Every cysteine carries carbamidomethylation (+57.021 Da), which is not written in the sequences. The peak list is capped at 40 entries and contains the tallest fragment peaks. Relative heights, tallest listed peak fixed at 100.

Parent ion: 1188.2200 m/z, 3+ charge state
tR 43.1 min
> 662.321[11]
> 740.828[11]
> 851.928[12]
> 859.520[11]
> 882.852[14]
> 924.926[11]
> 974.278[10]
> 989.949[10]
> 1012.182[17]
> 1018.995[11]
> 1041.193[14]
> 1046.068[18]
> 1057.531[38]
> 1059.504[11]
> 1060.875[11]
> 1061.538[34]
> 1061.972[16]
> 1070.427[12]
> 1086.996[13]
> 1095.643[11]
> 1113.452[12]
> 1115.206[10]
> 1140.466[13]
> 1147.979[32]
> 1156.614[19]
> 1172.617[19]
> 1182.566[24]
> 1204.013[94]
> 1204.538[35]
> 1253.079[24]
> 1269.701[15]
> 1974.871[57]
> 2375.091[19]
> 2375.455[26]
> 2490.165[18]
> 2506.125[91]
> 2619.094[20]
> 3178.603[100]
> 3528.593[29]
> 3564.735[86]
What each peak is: 662.32 -> y7, 1974.87 -> y20, 1204.01 -> y24 2+, 2506.13 -> y25, 1057.53 -> b10, 1156.61 -> b11, 1269.70 -> b12, 1182.57 -> precursor-NH3 3+
Candidate peptides:
1. AIGQSNEMLIVIDGM[Oxidation]PINNGNNTNDGTTAQSSGGR	0.60
2. something else	0.40
Neutral mass: 3561.638 Da

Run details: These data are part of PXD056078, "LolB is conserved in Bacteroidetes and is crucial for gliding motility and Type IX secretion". The sample under study is from Flavobacterium johnsoniae. Proteolysis was carried out with trypsin. The instrument was timsTOF Pro.